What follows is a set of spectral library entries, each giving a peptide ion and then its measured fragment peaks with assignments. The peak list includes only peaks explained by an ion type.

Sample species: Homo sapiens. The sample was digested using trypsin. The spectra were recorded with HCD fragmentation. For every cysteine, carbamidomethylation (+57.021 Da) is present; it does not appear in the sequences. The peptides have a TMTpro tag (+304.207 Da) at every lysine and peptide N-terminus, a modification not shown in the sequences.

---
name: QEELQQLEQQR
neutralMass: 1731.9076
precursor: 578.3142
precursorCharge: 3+
mz: [158.092, 175.119, 241.082, 242.150, 257.124, 259.092, 286.151, 303.178, 305.215, 392.209, 405.280, 414.208, 431.236, 433.275, 456.238, 534.322, 542.267, 543.251, 560.278, 562.318, 663.365, 673.361, 691.360, 776.450, 783.409, 784.395, 786.431, 801.419, 804.444, 912.453, 929.478, 932.503, 1042.559]
height: [53, 182, 77, 69, 49, 46, 73, 83, 88, 41, 30, 49, 184, 288, 54, 72, 44, 30, 355, 430, 168, 387, 999, 62, 67, 156, 61, 362, 255, 145, 157, 92, 30]
annotation: ["y1-NH3", "y1", "internal EE-H2O", "internal LQ", "internal QQ", "internal EE", "y2-NH3", "y2", "tag ion", "y6-H2O^2", "a1", "y3-NH3", "y3", "b1", "y7-H2O^2", "a2", "y4-H2O", "y4-NH3", "y4", "b2", "a3", "y5", "b3", "a4", "y6-H2O", "y6-NH3", "b4-H2O", "y6", "b4", "y7-NH3", "y7", "b5", "y8"]
Conf.: 90%

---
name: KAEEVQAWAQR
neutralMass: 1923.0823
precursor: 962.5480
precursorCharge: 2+
mz: [175.119, 374.214, 560.290, 631.331, 647.388, 682.907, 737.518, 858.458, 987.505, 1165.726, 1187.583, 1749.963]
height: [934, 274, 304, 323, 311, 899, 719, 999, 314, 358, 601, 492]
annotation: ["y1", "y3", "y4", "y5", "b6^2", "b7^2", "b1", "y7", "y8", "b5", "y10", "b10"]
Conf.: 99%